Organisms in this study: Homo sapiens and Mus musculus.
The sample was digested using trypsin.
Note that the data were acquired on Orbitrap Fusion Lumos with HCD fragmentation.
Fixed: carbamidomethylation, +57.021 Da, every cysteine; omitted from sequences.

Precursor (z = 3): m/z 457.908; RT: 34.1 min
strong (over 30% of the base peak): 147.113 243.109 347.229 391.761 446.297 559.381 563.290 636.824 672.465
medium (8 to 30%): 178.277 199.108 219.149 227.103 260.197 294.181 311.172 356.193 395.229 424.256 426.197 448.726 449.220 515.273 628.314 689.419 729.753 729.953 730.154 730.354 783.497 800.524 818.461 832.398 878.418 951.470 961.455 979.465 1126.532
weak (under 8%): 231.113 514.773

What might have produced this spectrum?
{"VFERMNSLTFK": "almost certain, 99%"}

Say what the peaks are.
m/z 147.113: y1
m/z 294.181: y2
m/z 395.229: y3
m/z 563.290: y9^2+
m/z 636.824: y10^2+
m/z 628.314: y10-17^2+
m/z 219.149: a2
Likely interfering peptide: GGQLLVSLK (2+), giving b3 243.109, y2 260.197, y3 347.229, b4 356.193, y4 446.297, y5 559.381, y6 672.465, y7 800.524